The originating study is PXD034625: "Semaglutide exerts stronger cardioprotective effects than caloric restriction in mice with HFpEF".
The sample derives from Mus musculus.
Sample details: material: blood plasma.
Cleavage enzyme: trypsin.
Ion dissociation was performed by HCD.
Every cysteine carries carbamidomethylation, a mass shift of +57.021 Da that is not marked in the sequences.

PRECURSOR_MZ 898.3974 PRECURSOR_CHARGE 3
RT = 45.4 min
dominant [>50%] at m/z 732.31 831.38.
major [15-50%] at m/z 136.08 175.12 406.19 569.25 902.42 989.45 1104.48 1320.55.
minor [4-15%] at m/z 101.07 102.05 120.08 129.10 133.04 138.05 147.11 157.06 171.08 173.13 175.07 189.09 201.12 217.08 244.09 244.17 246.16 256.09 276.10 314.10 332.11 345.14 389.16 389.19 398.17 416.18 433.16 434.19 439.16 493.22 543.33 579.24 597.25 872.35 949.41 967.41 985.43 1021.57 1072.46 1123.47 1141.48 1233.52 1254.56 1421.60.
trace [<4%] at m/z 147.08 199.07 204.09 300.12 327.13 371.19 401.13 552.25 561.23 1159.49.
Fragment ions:
* 175.12 = y1
* 246.16 = y2
* 406.19 = y3
* 569.25 = y4
* 732.31 = y5
* 831.38 = y6
* 902.42 = y7
* 989.45 = y8
* 1104.48 = y9
* 1233.52 = y10
* 1320.55 = y11
* 1421.60 = y12
* 175.07 = b2
* 434.19 = b5
* 597.25 = b6
* 872.35 = b8
* 985.43 = b9
* 1072.46 = b10
* 1159.49 = b11
* 389.16 = y3-NH3
* 157.06 = b2-H2O
* 244.09 = b3-H2O
* 345.14 = b4-H2O
* 416.18 = b5-H2O
* 579.24 = b6-H2O
* 967.41 = b9-H2O
* 1141.48 = b11-H2O
* 1254.56 = b12-H2O
* 147.08 = a2
* 171.08 = internal ST-H2O
* 173.13 = internal LS-CO
* 189.09 = internal ST
* 199.07 = internal SE-H2O
* 201.12 = internal LS
* 217.08 = internal SE
* 276.10 = internal M(ox)Q
* 314.10 = internal SED-H2O
* 327.13 = internal YY
* 332.11 = internal SED
* 389.19 = internal M(ox)QL
* 433.16 = internal TSED
* 439.16 = internal YM(ox)Q
* 552.25 = internal YM(ox)QL
* 101.07 = immonium Q
* 102.05 = immonium E
* 133.04 = immonium C(cam)
* 136.08 = immonium Y
Sequence: SSSTAYM(ox)QLSSLTSEDSAVYYCAR
Conf.: 99%
Elemental formula: C112H173N29O44S2 | Calculated monoisotopic mass: 2692.1633 Da | Precursor mass error: +2.6 ppm | Explained intensity: 88% | Bond coverage: 19 of 23 | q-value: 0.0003 | Neutral mass: 2692.170 Da | Residues the ladder does not order: S3-A5, M7-Q8